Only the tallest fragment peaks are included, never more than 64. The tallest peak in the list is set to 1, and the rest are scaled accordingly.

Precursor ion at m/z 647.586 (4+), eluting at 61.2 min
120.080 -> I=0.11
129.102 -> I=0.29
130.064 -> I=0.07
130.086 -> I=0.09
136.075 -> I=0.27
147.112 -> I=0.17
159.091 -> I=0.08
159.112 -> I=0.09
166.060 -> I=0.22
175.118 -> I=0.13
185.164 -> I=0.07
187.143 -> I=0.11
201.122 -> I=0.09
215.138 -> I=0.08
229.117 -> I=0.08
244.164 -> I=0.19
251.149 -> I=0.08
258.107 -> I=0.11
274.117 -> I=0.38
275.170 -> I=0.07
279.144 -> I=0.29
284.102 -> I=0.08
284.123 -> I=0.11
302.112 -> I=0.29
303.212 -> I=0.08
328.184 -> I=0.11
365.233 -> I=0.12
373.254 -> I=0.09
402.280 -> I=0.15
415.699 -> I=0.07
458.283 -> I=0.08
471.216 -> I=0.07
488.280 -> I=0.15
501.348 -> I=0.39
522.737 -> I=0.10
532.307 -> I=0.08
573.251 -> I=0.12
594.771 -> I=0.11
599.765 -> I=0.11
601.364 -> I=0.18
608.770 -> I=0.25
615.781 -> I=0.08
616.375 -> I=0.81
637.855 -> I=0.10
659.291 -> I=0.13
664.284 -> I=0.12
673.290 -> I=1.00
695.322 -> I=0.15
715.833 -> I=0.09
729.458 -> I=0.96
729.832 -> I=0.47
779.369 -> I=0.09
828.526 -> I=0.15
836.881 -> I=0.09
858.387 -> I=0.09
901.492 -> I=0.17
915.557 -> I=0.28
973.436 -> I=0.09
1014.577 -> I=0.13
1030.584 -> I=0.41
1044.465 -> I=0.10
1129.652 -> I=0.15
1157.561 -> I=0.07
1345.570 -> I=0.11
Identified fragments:
147.112	y(1)
303.212	y(2)
402.280	y(3)
501.348	y(4)
616.375	y(5)
729.458	y(6)
365.233	y(6)++
828.526	y(7)
915.557	y(8)
458.283	y(8)++
1030.584	y(9)
1129.652	y(10)
302.112	b(2)
695.322	b(6)
858.387	b(7)
573.251	b(10)++
608.770	b(11)++
1345.570	b(12)
673.290	b(12)++
729.832	b(13)++
779.369	b(14)++
836.881	b(15)++
129.102	y(1)-H2O
130.086	y(1)-NH3
284.102	b(2)-H2O
471.216	b(8)-H2O++
599.765	b(11)-H2O++
664.284	b(12)-H2O++
274.117	a(2)
201.122	internal LD-CO
229.117	internal LD
258.107	internal EGA
328.184	internal LVD
136.075	imm Y
159.091	imm W
Rank 1: N(deam)WAKGHYTEGAELVDSVLDVVRK, confident
Theoretical neutral mass: 2586.3078 Da; Matched intensity: 71%; Bonds covered: 16 of 22; Observed mass: 2586.315 Da

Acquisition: In terms of species, the sample is from Homo sapiens. Fragmented using HCD.